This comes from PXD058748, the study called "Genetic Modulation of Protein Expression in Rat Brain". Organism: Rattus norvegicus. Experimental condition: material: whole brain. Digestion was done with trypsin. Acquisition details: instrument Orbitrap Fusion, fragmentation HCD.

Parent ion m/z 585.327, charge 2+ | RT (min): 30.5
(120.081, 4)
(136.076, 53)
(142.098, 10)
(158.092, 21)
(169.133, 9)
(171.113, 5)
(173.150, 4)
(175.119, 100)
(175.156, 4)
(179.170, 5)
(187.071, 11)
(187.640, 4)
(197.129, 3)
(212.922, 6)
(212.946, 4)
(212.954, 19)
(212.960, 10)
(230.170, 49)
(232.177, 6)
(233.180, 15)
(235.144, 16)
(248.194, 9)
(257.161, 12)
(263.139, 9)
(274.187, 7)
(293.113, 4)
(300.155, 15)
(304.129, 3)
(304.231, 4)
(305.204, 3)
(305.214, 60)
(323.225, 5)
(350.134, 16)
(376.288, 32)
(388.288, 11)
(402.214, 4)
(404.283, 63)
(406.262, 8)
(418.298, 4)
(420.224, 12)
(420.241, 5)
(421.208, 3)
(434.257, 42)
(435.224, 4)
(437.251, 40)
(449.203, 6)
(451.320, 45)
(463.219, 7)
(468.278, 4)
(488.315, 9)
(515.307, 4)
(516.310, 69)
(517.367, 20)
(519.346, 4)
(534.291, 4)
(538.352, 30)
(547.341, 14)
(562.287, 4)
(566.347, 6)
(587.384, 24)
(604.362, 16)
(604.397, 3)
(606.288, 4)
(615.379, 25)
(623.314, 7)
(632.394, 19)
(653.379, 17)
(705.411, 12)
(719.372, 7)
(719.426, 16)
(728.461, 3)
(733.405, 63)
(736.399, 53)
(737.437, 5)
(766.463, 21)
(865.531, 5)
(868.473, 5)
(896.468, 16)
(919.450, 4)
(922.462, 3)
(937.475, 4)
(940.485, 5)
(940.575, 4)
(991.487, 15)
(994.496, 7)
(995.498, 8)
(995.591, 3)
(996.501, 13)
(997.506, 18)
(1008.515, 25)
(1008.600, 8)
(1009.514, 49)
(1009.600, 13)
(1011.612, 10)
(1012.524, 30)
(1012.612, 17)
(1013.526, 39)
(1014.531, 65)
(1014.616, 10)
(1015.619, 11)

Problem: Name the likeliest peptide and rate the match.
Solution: [TMTpro]-EIGEYVR
Confidence: high
Next best: none close

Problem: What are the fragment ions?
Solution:
y1	175.12
y2	274.19
y3	437.25
y5	623.31
y6	736.40
b1	434.26
b2	547.34
b3	604.36
b4	733.41
b5	896.47
y1-NH3	158.09
y2-NH3	257.16
y3-NH3	420.22
y5-NH3	606.29
y6-NH3	719.37
a1	406.26
a2	519.35
a4	705.41
a5	868.47
internal-IGE	300.16
internal-GEY	350.13
internal-GEYV	449.20
internal-IGEY	463.22
immonium Y	136.08
whole tag	305.21

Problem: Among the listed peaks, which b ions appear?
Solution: b1, b2, b3, b4 and b5.

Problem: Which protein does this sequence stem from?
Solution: H/ACA ribonucleoprotein complex subunit DKC1 (Dkc1, P40615), residues 83 to 89.

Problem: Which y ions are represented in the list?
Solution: y1, y2, y3, y5 and y6.

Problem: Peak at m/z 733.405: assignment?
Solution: The peak at m/z 733.405 is b4: the first 4 residues (EIGE), charge 1+.